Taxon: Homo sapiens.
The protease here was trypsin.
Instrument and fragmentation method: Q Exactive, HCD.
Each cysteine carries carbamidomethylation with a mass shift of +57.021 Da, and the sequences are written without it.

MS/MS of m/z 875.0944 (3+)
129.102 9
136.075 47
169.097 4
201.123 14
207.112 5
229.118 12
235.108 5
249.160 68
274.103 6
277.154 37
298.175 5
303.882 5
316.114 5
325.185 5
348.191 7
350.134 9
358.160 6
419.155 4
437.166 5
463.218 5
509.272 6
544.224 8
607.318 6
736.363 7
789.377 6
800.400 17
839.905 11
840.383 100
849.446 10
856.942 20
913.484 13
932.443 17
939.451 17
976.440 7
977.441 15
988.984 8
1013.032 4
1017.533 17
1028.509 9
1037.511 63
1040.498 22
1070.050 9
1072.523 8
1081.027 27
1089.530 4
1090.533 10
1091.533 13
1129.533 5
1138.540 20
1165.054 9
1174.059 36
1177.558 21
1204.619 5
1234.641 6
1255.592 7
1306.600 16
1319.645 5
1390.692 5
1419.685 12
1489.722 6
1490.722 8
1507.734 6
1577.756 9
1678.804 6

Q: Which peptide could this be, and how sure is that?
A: IYADSPLNATSALEHTVPSYSSSGR (0.99)

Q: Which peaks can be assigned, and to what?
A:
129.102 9 unassigned
136.075 47 immonium Y
169.097 4 unassigned
201.123 14 internal-TV
207.112 5 internal-YA-CO
229.118 12 unassigned
235.108 5 internal-YA
249.160 68 a2
274.103 6 internal-ADS
277.154 37 b2
298.175 5 internal-SPL
303.882 5 unassigned
316.114 5 unassigned
325.185 5 internal-PLN
348.191 7 b3
350.134 9 internal-YAD
358.160 6 unassigned
419.155 4 unassigned
437.166 5 internal-YADS
463.218 5 b4
509.272 6 unassigned
544.224 8 unassigned
607.318 6 unassigned
736.363 7 unassigned
789.377 6 y15++
800.400 17 unassigned
839.905 11 y16++
840.383 100 y8
849.446 10 unassigned
856.942 20 unassigned
913.484 13 unassigned
932.443 17 y18++
939.451 17 y9
976.440 7 unassigned
977.441 15 unassigned
988.984 8 y19++
1013.032 4 unassigned
1017.533 17 unassigned
1028.509 9 b10-H2O
1037.511 63 y20++
1040.498 22 y10
1070.050 9 unassigned
1072.523 8 y21-NH3++
1081.027 27 y21++
1089.530 4 unassigned
1090.533 10 unassigned
1091.533 13 unassigned
1129.533 5 y22-H2O++
1138.540 20 y22++
1165.054 9 y23-H2O++
1174.059 36 y23++
1177.558 21 y11
1204.619 5 unassigned
1234.641 6 unassigned
1255.592 7 y24++
1306.600 16 y12
1319.645 5 unassigned
1390.692 5 unassigned
1419.685 12 y13
1489.722 6 unassigned
1490.722 8 y14
1507.734 6 unassigned
1577.756 9 y15
1678.804 6 y16

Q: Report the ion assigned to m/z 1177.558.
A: Identity of m/z 1177.558: y11 - the last 11 residues (HTVPSYSSSGR), charge 1+.

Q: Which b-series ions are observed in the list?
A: b2, b3 and b4.

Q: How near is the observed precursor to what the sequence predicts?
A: m/z calculated: 875.0927. Resulting error: +2.0 ppm.

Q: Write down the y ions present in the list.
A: y8, y9, y10, y11, y12, y13, y14, y15, y16, y18, y19, y20, y21, y22, y23 and y24.